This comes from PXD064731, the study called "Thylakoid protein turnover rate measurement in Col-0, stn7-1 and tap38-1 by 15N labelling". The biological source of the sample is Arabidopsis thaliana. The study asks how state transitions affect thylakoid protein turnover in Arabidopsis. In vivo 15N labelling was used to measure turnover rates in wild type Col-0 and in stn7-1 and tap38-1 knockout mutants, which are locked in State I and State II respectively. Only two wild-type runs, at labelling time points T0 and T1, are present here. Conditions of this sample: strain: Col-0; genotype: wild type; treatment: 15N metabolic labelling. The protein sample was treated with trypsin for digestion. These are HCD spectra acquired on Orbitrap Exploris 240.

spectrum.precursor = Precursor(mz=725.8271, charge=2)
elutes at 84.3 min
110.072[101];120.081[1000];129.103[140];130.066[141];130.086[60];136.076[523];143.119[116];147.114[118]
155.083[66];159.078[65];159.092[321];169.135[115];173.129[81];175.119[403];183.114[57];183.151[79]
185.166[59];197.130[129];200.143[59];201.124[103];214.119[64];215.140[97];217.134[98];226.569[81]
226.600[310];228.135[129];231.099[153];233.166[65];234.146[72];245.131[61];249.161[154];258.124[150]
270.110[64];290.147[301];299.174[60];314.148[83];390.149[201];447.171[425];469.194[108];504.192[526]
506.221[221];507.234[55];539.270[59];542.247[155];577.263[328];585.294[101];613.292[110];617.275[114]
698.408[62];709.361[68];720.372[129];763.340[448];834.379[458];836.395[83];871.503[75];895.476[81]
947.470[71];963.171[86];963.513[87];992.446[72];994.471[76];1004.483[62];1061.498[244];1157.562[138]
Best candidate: C[Pyro-carbamidomethyl]FVGGLAWATDDR
Estimated confidence: 70%
Could also be: none of these (prob. 30%)
Precursor neutral mass: 1449.640 Da
Matched peaks:
  175.119 y1
  290.147 y2
  506.221 y4
  577.263 y5
  763.340 y6
  834.379 y7
  1004.483 y9
  1061.498 y10
  390.149 b3
  447.171 b4
  504.192 b5
  617.275 b6
  214.119 internal VGG
  228.135 internal GGL
  258.124 internal AW
  299.174 internal GGLA
  120.081 immonium F
  159.092 immonium W